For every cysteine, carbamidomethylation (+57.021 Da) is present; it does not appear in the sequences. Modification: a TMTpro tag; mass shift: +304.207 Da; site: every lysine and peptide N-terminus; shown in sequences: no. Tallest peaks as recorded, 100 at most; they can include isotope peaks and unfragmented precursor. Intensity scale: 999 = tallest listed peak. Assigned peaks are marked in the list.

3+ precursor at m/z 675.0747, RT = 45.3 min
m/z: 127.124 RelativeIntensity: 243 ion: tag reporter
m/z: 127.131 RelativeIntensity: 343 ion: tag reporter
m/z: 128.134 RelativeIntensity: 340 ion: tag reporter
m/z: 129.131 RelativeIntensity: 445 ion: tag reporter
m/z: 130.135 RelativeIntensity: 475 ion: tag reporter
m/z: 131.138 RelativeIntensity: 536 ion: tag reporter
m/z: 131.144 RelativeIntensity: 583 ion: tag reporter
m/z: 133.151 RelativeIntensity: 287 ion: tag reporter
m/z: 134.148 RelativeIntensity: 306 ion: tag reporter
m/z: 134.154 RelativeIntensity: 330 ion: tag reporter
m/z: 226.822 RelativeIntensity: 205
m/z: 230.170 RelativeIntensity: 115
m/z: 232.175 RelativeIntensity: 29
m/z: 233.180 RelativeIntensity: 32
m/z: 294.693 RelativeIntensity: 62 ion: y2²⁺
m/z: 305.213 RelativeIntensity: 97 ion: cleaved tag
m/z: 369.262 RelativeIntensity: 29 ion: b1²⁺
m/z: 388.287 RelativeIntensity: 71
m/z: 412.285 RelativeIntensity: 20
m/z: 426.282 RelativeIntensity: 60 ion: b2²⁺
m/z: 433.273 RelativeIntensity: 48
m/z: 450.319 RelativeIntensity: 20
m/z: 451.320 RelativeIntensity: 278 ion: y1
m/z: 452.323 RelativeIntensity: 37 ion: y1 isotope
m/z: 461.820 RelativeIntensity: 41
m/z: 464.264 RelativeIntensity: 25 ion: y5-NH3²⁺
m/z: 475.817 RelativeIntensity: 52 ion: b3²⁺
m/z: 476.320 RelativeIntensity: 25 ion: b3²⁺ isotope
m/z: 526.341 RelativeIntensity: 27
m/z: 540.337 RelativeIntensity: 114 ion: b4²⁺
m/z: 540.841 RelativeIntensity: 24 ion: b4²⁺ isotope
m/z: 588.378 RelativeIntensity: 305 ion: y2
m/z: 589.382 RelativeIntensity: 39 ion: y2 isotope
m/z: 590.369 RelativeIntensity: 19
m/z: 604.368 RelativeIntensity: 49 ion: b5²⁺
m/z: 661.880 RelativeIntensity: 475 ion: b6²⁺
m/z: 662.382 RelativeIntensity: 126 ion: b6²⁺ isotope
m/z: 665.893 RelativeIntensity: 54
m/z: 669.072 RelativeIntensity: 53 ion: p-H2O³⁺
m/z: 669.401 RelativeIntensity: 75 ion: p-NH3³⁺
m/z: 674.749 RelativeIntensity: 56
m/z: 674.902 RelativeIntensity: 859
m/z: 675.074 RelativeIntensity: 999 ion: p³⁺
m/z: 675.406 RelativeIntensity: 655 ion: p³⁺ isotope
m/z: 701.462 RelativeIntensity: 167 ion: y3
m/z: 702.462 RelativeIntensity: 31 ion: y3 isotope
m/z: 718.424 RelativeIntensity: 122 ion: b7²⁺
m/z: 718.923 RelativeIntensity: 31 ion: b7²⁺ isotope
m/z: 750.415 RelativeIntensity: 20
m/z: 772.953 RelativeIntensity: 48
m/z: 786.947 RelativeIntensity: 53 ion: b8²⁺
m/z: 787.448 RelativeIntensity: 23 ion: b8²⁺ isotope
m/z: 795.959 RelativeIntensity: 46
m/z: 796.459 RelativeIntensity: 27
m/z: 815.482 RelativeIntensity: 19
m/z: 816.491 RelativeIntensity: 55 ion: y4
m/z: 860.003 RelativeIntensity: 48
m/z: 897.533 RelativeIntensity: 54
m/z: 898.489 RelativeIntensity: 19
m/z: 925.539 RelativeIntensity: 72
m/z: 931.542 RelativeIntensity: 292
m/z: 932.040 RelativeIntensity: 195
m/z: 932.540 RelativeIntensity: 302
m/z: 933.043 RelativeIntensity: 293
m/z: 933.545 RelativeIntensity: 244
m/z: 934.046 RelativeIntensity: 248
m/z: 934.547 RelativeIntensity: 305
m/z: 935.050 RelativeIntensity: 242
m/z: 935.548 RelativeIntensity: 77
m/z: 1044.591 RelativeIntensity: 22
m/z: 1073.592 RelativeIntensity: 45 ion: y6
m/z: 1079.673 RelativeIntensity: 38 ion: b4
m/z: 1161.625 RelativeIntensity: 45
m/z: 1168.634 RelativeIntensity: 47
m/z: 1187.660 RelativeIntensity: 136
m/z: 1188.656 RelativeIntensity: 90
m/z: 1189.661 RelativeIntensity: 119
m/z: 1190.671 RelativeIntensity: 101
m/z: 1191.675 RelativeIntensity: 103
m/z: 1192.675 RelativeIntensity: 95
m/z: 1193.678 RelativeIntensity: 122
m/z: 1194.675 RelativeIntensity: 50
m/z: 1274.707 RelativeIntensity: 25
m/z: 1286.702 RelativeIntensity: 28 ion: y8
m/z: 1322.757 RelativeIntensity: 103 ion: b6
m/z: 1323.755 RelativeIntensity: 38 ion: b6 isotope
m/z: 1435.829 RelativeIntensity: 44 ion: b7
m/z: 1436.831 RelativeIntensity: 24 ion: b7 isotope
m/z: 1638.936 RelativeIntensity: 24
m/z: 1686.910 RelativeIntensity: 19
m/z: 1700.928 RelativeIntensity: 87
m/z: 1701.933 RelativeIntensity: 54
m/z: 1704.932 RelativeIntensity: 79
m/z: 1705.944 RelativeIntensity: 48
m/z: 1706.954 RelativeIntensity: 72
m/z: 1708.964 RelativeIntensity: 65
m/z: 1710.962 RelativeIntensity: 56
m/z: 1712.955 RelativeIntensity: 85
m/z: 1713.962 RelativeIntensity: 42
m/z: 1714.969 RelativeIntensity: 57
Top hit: KNVEQDIHK (very high)
Molecular formula: C71[13C]21H154N18[15N]6O25; Monoisotopic mass: 2022.2044 Da; Precursor mass error: -1.0 ppm; Matched intensity: 59%; Backbone bonds with an ion: 8 of 8; Residues the ladder does not order: none

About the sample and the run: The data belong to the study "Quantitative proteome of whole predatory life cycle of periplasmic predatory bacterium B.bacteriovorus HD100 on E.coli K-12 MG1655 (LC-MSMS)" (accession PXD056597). Taxon: Bdellovibrio bacteriovorus HD100. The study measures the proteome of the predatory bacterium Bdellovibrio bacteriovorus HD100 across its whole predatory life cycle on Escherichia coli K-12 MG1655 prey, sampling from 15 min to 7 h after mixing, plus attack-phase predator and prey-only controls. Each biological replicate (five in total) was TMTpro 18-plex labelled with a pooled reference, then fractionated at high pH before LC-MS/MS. The sample: strain: HD100 and K-12 MG1655; material: cell pellet; genotype: wild type; medium: Ca/HEPES buffer. Peptides were generated by digestion with trypsin. MS instrument: Orbitrap Fusion Lumos.